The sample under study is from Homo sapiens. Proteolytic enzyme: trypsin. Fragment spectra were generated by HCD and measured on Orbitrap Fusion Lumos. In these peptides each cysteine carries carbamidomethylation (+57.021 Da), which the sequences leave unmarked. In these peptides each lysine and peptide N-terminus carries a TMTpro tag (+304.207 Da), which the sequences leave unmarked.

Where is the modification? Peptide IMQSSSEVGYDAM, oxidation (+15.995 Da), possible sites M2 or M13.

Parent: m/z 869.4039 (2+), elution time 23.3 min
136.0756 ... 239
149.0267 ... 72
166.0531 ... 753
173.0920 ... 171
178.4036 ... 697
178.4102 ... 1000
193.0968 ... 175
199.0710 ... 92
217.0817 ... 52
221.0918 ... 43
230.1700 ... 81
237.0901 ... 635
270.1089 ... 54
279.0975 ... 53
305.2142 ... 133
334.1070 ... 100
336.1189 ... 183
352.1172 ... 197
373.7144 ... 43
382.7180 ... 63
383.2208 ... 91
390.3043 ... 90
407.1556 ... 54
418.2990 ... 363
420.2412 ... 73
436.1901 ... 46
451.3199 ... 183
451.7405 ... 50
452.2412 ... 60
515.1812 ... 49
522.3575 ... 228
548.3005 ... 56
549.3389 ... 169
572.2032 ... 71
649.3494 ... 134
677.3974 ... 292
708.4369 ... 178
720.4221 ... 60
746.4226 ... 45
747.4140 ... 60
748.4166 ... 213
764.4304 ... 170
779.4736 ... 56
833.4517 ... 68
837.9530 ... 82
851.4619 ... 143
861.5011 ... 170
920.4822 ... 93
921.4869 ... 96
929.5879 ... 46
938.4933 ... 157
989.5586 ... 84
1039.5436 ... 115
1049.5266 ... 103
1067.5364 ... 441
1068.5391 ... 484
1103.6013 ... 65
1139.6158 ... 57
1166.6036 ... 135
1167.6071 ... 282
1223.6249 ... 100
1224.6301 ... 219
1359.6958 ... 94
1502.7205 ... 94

Modified at M13: IMQSSSEVGYDAM(+15.99). M13 accounts for y_1 at 166.0531, y_2 at 237.0901 and b_7 at 1067.5364, which M2 cannot do.

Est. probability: 99%
Annotation: y_1 = 166.0531 | y_2 = 237.0901 | b_7 isotope = 1068.5391 | b_7 = 1067.5364 | b_1 = 418.2990 | b_3 = 677.3974 | Y immonium = 136.0756 | y_3 = 352.1172 | GYD internal = 336.1189 | GY-CO internal = 193.0968 | y_2-CH4SO = 173.0920 | b_4 = 764.4304 | b_2 = 549.3389 | b_6 = 938.4933 | b_5 = 851.4619 | b_8 = 1166.6036 | whole tag = 305.2142 | a_7 = 1039.5436 | b_7-H2O = 1049.5266 | y_3-H2O = 334.1070 | b_9 = 1223.6249 | b_6-H2O isotope = 921.4869 | b_6-H2O = 920.4822 | SE-H2O internal = 199.0710 | a_1 = 390.3043 | y_5 = 572.2032 | b_5-H2O = 833.4517 | GYDA internal = 407.1556 | YD internal = 279.0975 | SE internal = 217.0817 | y_4 = 515.1812 | b_4-H2O = 746.4226 | GY internal = 221.0918